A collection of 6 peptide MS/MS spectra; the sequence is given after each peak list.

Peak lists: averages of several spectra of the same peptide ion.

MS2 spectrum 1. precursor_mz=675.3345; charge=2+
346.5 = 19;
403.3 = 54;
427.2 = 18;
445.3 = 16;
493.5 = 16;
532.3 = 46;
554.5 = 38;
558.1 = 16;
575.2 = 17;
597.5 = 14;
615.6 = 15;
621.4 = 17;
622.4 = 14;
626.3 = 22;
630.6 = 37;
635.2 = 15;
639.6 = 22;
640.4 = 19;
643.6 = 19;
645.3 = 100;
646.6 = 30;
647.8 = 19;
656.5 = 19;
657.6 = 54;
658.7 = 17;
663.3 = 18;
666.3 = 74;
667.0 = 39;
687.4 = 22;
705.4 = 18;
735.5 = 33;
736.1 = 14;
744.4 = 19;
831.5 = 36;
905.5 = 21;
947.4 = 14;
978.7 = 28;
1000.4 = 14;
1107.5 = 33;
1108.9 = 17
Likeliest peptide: LEEM[Oxidation]SVLEANAK
Est. probability: 99%
Protein: Uncharacterized transporter C22F8.04 (SPAC22F8.04, Q9UUI8); Position in protein: 64-75; Residues the ladder does not order: L1-E2, A9-K12
Interpreted peaks: y6 (645.3); precursor-H2O++ (666.3); y4 (403.3); y5 (532.3); y10++ (554.5); y8 (831.5); y10 (1107.5); y9 (978.7); b6-H2O (687.4); y7 (744.4); b6 (705.4); b8 (947.4); b9-H2O (1000.4)

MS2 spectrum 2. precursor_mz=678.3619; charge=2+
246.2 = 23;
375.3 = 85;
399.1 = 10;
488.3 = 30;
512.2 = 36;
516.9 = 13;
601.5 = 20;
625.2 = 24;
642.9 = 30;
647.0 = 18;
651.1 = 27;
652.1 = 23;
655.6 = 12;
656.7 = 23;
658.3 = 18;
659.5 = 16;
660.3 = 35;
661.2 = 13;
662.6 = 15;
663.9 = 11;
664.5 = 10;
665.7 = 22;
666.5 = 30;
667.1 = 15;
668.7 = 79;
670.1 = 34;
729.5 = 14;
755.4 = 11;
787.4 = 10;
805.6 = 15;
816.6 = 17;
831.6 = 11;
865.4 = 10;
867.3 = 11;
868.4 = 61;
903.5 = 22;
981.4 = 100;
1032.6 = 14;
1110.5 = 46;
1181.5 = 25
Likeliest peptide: Q[Gln->pyro-Glu]LVESSQLLEAR
Est. probability: 99%
Protein: V-type proton ATPase subunit a (vph1, O13742); Position in protein: 114-125; Residues the ladder does not order: Q1-V3
Interpreted peaks: b9 (981.4); y3 (375.3); b8 (868.4); b10 (1110.5); a5 (512.2); y4 (488.3); b11 (1181.5); y2 (246.2); y8 (903.5); y5 (601.5); y7 (816.6); y6 (729.5); y9 (1032.6); y9++ (516.9); b7 (755.4)

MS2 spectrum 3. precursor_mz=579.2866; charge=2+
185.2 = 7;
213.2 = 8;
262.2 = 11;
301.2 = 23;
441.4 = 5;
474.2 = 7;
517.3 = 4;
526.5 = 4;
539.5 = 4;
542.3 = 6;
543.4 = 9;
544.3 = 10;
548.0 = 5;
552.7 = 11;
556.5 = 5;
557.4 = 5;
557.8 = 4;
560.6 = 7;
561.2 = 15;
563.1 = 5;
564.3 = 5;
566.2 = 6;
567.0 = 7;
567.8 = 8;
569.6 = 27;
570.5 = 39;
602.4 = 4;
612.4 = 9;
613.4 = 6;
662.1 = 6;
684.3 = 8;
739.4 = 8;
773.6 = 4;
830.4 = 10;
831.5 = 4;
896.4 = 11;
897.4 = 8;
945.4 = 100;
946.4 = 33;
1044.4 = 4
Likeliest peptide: IVDGC[Carbamidomethyl]ATFFK
Est. probability: 99%
Protein: CCR4-Not complex 3'-5'-exoribonuclease subunit Ccr4 (ccr4, O74874); Position in protein: 426-435; Residues the ladder does not order: G4-A6, F8-K10
Interpreted peaks: y8 (945.4); precursor-H2O++ (570.5); y8 isotope (946.4); y7 (830.4); b2 (213.2); a2 (185.2); y4 (542.3); y3 (441.4); y7 isotope (831.5); y9 (1044.4); a5 (517.3)

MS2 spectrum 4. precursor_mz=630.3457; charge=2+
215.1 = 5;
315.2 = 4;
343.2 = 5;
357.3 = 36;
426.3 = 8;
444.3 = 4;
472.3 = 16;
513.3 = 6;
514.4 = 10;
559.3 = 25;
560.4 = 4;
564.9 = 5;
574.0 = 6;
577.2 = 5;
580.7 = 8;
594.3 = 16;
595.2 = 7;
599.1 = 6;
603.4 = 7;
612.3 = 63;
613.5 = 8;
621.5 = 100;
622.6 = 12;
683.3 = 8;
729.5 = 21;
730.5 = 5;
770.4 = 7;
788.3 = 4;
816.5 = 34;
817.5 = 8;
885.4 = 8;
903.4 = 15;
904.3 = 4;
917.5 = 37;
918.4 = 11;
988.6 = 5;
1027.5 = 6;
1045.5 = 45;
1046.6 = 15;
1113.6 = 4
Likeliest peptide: LTGATSVASDPLK
Est. probability: 99%
Protein: Pentafunctional AROM polypeptide (aro1, Q9P7R0); Position in protein: 845-857; Residues the ladder does not order: V7-A8, P11-L12
Interpreted peaks: precursor-H2O++ (621.5); b7-H2O (612.3); y11 (1045.5); y9 (917.5); y3 (357.3); y8 (816.5); y5 (559.3); y7 (729.5); y4 (472.3); y11 isotope (1046.6); b10 (903.4); y9 isotope (918.4); y11-H2O++ (514.4); b8-H2O (683.3); y8 isotope (817.5); b10-H2O (885.4); b5-H2O (426.3); b9-H2O (770.4); y12++ (574.0); y11-H2O (1027.5); b6-H2O (513.3); y12-H2O++ (564.9); b2 (215.1); b4 (343.2); y10 (988.6); y7 isotope (730.5); b12 (1113.6); b5 (444.3); b10 isotope (904.3); b9 (788.3); a4 (315.2); y5 isotope (560.4)

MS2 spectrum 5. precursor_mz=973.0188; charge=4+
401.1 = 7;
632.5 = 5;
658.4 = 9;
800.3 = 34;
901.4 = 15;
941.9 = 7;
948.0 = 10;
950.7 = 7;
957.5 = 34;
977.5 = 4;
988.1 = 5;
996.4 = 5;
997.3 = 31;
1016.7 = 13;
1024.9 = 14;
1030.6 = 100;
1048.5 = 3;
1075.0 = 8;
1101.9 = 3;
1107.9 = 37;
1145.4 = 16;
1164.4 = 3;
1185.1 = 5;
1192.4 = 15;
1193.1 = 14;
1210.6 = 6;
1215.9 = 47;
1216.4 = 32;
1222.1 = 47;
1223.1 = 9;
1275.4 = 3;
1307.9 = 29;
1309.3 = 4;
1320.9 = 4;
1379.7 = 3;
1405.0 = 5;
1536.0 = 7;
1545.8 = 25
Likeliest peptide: LINDILDALEVIGHEQTDLNHIFINFTPAFGLAPK
Est. probability: 90%
Protein: Acetyl-CoA carboxylase (cut6, P78820); Position in protein: 1402-1436; Residues the ladder does not order: N3-I5, L6-G13, H14-D18, L19-F23, I24-N25, P28-A29, F30-A33, P34-K35
Interpreted peaks: b27+++ (1030.6); y33+++ (1222.1); y30+++ (1107.9); y8 (800.3); b33+++ (1216.4); b26+++ (997.3); b23++ (1307.9); b27++ (1545.8); y31+++ or y11-NH3 (1145.4); b32+++ or b11-NH3 (1192.4); y9 (901.4); b25+++ (948.0); y17++ (950.7); y6 (632.5); y10 (1048.5); b13 (1379.7)

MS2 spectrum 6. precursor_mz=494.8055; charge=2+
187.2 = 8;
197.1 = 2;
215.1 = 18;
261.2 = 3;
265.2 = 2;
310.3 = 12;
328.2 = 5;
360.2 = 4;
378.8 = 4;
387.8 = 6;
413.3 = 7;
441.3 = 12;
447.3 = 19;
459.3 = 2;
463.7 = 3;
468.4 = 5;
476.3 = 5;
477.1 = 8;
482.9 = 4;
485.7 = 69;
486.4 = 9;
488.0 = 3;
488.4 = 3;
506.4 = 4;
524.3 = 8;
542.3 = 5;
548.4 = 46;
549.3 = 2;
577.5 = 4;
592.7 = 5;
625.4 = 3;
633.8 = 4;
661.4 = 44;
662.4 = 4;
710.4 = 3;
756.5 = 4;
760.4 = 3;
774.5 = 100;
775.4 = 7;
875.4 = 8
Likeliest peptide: ITILTSVNK
Est. probability: 99%
Protein: FACT complex subunit spt16 (spt16, O94267); Position in protein: 78-86; Residues the ladder does not order: I1-T2, N8-K9
Interpreted peaks: y7 (774.5); precursor-H2O++ (485.7); y5 (548.4); y6 (661.4); y4 (447.3); b2 (215.1); b4 (441.3); b3-H2O (310.3); a2 (187.2); b5-H2O (524.3); y7 isotope (775.4); a4 (413.3); y7++ (387.8); b5 (542.3); b3 (328.2); y3 (360.2); y6 isotope (662.4); y7-H2O (756.5); b7-H2O (710.4); y2 (261.2); b2-H2O (197.1); y5 isotope (549.3)

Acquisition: Biological source: Schizosaccharomyces pombe. Fragmentation was carried out by CID. Low-resolution MS/MS; allow 0.5 m/z on fragment masses.